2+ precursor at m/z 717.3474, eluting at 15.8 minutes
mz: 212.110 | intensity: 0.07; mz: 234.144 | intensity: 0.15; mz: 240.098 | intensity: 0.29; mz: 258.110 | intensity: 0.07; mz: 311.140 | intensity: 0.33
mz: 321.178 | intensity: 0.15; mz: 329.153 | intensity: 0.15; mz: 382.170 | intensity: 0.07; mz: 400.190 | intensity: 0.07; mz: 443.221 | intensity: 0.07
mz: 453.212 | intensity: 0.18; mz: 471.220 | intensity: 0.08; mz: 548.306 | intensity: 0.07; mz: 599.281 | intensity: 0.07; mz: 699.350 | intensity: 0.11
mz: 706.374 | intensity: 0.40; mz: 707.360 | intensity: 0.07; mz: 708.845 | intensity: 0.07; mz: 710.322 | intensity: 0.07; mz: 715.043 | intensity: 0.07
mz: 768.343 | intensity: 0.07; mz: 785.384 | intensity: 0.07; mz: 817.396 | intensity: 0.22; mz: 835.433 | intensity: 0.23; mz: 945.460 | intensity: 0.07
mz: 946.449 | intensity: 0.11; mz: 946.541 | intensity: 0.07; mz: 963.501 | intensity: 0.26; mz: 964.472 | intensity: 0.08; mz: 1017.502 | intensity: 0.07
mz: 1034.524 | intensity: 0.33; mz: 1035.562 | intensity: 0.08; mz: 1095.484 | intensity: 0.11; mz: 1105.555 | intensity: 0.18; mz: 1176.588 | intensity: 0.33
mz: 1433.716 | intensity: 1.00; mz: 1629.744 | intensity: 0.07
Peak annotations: 234.144 (y2); 240.098 (b2-H2O); 258.110 (b2); 311.140 (b3-H2O); 321.178 (y3); 382.170 (b4-H2O); 400.190 (b4); 453.212 (b5-H2O); 471.220 (b5); 548.306 (y5); 599.281 (b6); 706.374 (y7); 708.845 (parent-NH3++); 710.322 (b7-H2O); 817.396 (y8-H2O); 945.460 (y9-H2O); 946.449 (y9-NH3); 1017.502 (y10-NH3); 1034.524 (y10); 1105.555 (y11); 1176.588 (y12)
Candidates:
#1 EQAAAQESANLSSK (confidence 0.99)
Elemental formula: C57H96N18O25 | Theoretical neutral mass: 1432.6794 Da | Mass error: +0.6 ppm | Bond coverage: 9 of 13 | Species: Escherichia coli | Neutral mass: 1432.680 Da

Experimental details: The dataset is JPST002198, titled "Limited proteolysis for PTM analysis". A mycobacterial DNA-binding protein with a long lysine-rich intrinsically disordered region was analysed for post-translational modifications by limited trypsin proteolysis. The native mycobacterial protein was compared with a recombinant version expressed in E. coli, which lacked the lysine methylation. Purified protein subjected to limited proteolysis with trypsin; peptides analysed by LC-MS/MS on a TripleTOF 5600. Digest: trypsin. Mass spectrometer used: TripleTOF 5600.